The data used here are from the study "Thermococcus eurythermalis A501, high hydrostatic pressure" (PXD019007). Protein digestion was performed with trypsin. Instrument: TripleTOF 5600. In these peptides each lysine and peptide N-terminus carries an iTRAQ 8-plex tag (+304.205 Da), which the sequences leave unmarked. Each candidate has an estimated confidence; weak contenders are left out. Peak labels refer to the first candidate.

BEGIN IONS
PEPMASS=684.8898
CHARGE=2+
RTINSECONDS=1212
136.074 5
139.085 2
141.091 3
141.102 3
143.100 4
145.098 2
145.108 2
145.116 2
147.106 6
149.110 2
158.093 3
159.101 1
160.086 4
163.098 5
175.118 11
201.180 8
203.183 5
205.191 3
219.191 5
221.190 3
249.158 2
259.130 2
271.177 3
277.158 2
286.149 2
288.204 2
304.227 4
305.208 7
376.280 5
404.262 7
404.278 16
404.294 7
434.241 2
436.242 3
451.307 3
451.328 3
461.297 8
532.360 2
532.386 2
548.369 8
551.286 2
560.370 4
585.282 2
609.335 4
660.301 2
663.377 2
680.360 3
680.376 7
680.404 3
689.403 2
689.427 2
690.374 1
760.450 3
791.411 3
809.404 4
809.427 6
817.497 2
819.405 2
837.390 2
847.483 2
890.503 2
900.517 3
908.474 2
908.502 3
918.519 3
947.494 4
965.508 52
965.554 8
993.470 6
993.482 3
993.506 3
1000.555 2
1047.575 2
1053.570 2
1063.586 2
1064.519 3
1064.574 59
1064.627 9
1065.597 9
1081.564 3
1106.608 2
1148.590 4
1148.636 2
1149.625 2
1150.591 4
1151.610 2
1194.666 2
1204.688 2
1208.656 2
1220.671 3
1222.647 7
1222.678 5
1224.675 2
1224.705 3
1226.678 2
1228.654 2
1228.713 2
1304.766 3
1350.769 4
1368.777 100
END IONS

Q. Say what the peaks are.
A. y1 = 175.118, y2 = 288.204, y5 = 609.335, y6 = 680.376, y7 = 809.404, y8 = 908.474, y9 = 965.508, b1 = 404.278, b2 = 461.297, b3 = 560.370, b4 = 689.403, b5 = 760.450, b7 = 918.519, b8 = 1081.564, b9 = 1194.666, y1-NH3 = 158.093, y2-NH3 = 271.177, y3-NH3 = 434.241, y7-H2O = 791.411, y9-H2O = 947.494, b7-H2O = 900.517, b8-H2O = 1063.586, a1 = 376.280, a3 = 532.386, precursor = 1368.777, immonium Y = 136.074

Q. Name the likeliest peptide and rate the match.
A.
1. VGVEAGTYIR - 0.99